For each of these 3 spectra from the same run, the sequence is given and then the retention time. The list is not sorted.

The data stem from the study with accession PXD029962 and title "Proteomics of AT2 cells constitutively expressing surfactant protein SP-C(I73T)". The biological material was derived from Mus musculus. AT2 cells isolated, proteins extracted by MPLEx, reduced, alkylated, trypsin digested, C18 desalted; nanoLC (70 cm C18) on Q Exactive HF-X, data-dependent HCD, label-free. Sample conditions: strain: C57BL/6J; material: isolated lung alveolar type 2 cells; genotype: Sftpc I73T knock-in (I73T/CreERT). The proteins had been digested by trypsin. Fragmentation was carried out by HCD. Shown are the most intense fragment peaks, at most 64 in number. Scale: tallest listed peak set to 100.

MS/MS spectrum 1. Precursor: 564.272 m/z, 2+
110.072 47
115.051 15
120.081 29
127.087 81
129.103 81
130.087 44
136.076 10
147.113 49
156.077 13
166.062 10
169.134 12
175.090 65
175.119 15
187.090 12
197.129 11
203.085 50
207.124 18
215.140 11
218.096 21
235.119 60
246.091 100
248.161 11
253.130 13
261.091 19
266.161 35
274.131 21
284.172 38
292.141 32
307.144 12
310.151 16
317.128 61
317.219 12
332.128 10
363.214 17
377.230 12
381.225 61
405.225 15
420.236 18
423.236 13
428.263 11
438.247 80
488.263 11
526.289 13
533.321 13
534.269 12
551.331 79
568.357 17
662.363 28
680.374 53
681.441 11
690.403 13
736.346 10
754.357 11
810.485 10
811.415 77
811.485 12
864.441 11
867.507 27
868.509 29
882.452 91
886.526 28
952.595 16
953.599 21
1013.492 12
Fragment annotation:
| m/z | ion |
|---|---|
| 147.113 | y1+ |
| 284.172 | y2+ |
| 381.225 | y3+ |
| 438.247 | y4+ |
| 551.331 | y5+ |
| 680.374 | y6+ |
| 811.415 | y7+ |
| 882.452 | y8+ |
| 1013.492 | y9+ |
| 115.051 | b1+ |
| 246.091 | b2+ |
| 317.128 | b3+ |
| 129.103 | y1-H2O+ |
| 130.087 | y1-NH3+ |
| 266.161 | y2-H2O+ |
| 363.214 | y3-H2O+ |
| 420.236 | y4-H2O+ |
| 662.363 | y6-H2O+ |
| 864.441 | y8-H2O+ |
| 218.096 | a2+ |
| 175.090 | MA-CO internal |
| 203.085 | MA internal |
| 207.124 | PH-CO internal |
| 235.119 | PH internal |
| 261.091 | ME internal |
| 292.141 | GPH internal |
| 332.128 | AME internal |
| 405.225 | LGPH internal |
| 110.072 | immonium H |
Candidates, best first:
- (+43.01)-AMAMELGPHK, fairly confident
Eluted at 67.2 min

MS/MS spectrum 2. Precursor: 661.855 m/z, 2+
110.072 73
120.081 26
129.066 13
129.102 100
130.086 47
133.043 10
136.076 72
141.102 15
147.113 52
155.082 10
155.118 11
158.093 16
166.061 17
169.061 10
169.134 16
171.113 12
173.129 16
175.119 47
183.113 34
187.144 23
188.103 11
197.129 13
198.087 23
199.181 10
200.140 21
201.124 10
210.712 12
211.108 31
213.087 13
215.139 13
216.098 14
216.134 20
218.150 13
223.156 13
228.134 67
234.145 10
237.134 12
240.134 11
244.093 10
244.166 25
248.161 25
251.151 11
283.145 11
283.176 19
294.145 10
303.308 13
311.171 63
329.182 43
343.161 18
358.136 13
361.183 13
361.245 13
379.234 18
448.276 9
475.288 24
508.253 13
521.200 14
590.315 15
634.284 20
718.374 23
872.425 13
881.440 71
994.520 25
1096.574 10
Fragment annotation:
| m/z | ion |
|---|---|
| 147.113 | y1+ |
| 248.161 | y2+ |
| 361.245 | y3+ |
| 475.288 | y4+ |
| 590.315 | y5+ |
| 718.374 | y6+ |
| 881.440 | y7+ |
| 994.520 | y8+ |
| 228.134 | b2+ |
| 329.182 | b3+ |
| 129.102 | y1-H2O+ |
| 130.086 | y1-NH3+ |
| 211.108 | b2-NH3+ |
| 311.171 | b3-H2O+ |
| 200.140 | a2+ |
| 187.144 | TI-CO internal |
| 188.103 | NT-CO internal |
| 197.129 | TI-H2O internal |
| 198.087 | NT-H2O internal |
| 215.139 | TI internal |
| 216.098 | NT internal |
| 244.093 | QN(+0.98) internal |
| 343.161 | N(+0.98)NL internal |
| 358.136 | QN(+0.98)N internal |
| 521.200 | YQN(+0.98)N internal |
| 136.076 | immonium Y |
Candidates, best first:
- LNTIYQN(+0.98)NLTK, fairly confident
- LNTIYQNN(+0.98)LTK, doubtful
The doubt is over which residue is modified.
Eluted at 54.9 min

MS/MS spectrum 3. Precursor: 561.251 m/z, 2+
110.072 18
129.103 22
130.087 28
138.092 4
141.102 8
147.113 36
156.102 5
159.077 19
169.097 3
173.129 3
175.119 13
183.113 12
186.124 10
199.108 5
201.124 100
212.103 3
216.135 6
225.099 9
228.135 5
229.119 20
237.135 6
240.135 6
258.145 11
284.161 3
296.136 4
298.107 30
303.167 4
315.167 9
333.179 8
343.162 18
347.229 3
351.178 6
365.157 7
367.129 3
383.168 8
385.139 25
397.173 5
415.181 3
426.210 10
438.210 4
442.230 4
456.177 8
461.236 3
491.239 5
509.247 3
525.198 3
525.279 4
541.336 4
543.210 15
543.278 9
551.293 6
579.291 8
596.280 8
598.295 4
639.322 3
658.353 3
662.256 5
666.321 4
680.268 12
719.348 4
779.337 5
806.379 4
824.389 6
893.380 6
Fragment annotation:
| m/z | ion |
|---|---|
| 147.113 | y1+ |
| 298.107 | y2+ |
| 385.139 | y3+ |
| 456.177 | y4+ |
| 543.210 | y5+ |
| 680.268 | y6+ |
| 779.337 | y7+ |
| 893.380 | y8+ |
| 229.119 | b2+ |
| 343.162 | b3+ |
| 442.230 | b4+ |
| 579.291 | b5+ |
| 666.321 | b6+ |
| 824.389 | b8+ |
| 129.103 | y1-H2O+ |
| 130.087 | y1-NH3+ |
| 367.129 | y3-H2O+ |
| 525.198 | y5-H2O+ |
| 662.256 | y6-H2O+ |
| 719.348 | b7-H2O+ |
| 806.379 | b8-H2O+ |
| 201.124 | a2+ |
| 315.167 | a3+ |
| 551.293 | a5+ |
| 159.077 | SA internal |
| 225.099 | HS internal |
| 228.135 | LN internal |
| 237.135 | VH internal |
| 296.136 | HSA internal |
| 351.178 | NVH internal |
| 383.168 | HSAS internal |
| 438.210 | NVHS internal |
| 110.072 | immonium H |
Candidates, best first:
- DLNVHSASC(+47.98)K, fairly confident
Eluted at 15.4 min